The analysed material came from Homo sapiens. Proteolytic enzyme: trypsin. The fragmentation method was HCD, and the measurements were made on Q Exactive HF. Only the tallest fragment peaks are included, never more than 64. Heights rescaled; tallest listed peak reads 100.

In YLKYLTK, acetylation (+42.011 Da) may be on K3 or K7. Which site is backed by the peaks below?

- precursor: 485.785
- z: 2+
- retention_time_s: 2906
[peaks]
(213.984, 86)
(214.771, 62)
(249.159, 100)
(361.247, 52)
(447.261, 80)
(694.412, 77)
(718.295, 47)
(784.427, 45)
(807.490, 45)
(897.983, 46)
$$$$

Fits K3, not K7: y3 at 361.247 and b3 at 447.261. The peptide is YLK(ac)YLTK; the site is K3.

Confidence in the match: 0.98
Peaks accounted for: [(361.247, "y3"), (694.412, "y5"), (807.490, "y6"), (447.261, "b3"), (249.159, "a2")]